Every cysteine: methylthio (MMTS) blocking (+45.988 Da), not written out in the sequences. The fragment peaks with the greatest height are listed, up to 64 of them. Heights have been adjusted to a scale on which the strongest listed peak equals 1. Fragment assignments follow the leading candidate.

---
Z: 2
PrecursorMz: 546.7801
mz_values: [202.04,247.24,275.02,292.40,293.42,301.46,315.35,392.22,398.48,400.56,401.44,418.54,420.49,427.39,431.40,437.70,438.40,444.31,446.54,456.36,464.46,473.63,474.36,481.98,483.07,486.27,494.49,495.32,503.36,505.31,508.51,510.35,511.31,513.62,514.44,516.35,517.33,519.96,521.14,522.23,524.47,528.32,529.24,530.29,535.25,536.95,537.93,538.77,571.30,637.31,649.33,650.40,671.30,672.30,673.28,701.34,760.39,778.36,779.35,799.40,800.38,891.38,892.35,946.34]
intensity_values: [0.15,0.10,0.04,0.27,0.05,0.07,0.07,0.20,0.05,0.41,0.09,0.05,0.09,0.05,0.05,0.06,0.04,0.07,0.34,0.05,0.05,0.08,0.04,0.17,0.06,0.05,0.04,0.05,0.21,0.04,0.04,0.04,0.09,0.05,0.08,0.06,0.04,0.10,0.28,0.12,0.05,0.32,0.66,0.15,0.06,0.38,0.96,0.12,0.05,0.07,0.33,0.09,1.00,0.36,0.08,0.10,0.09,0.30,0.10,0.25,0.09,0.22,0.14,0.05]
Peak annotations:
b2 202.04
y4 392.22
b4 444.31
y8 2+ 446.54
y9 2+ 503.36
y5 521.14
y5 isotope 522.23
precursor-H2O 2+ 537.93
y6 649.33
y6 isotope 650.40
b6 701.34
y7-H2O 760.39
y7 778.36
y7 isotope 779.35
y8 891.38
y8 isotope 892.35
b9 946.34
Best hit: SNLEKEGSTK
Confidence in the match: high, 99%
Next best: none close
Monoisotopic mass: 1091.5459 Da | Mass error: -0.2 ppm | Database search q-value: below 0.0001 | Taxon: Bemisia tabaci | Measured neutral mass: 1091.546 Da

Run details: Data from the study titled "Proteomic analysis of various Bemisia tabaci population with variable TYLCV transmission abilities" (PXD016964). Sample source (organism): Bemisia tabaci. Adults ground in liquid nitrogen, TCA-acetone precipitation, urea solubilisation, DTT reduction, MMTS blocking, trypsin digestion, SPE desalting; nanoLC C18 on LTQ Orbitrap Velos, top-10 DDA, triplicate injections with blanks. Cleavage enzyme: trypsin. Which instrument? LTQ Orbitrap Velos. Fragment m/z values are accurate only to about 0.5.